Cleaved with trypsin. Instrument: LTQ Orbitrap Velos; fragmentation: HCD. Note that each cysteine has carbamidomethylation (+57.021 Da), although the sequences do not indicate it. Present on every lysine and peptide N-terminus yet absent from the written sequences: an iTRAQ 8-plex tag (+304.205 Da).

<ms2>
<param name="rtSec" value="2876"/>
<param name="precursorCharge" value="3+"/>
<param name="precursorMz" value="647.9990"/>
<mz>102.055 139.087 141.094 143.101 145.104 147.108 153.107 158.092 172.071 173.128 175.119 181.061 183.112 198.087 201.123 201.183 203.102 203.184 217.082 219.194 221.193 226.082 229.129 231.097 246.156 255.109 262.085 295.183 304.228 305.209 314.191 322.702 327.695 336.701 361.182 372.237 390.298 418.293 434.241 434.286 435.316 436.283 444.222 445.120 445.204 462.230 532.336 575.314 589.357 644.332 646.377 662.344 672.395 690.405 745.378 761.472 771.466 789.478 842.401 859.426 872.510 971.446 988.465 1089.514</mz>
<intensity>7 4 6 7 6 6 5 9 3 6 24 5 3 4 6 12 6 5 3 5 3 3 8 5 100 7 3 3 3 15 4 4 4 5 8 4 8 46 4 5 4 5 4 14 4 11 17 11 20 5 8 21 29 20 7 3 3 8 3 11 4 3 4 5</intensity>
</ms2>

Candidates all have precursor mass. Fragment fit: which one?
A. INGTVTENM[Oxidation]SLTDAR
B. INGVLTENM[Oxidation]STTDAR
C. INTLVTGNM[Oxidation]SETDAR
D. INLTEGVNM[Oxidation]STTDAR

Candidate A.

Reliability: near certain
Assignments:
| m/z | ion |
|---|---|
| 102.055 | E immonium |
| 158.092 | y1-NH3 |
| 172.071 | int NG |
| 173.128 | int TV-CO |
| 175.119 | y1 |
| 183.112 | int TV-H2O |
| 201.123 | int TV |
| 203.102 | int TE-CO |
| 217.082 | int TD |
| 229.129 | y2-NH3 |
| 231.097 | int TE |
| 246.156 | y2 |
| 262.085 | int NM[Oxidation] |
| 305.209 | whole tag |
| 361.182 | y3 |
| 390.298 | a1 |
| 418.293 | b1 |
| 444.222 | y4-H2O |
| 445.204 | y4-NH3 |
| 462.230 | y4 |
| 532.336 | b2 |
| 575.314 | y5 |
| 589.357 | b3 |
| 644.332 | y6-H2O |
| 662.344 | y6 |
| 672.395 | b4-H2O |
| 690.405 | b4 |
| 745.378 | y7-CH4SO |
| 761.472 | a5 |
| 771.466 | b5-H2O |
| 789.478 | b5 |
| 859.426 | y8-CH4SO |
| 872.510 | b6-H2O |
| 988.465 | y9-CH4SO |
| 1089.514 | y10-CH4SO |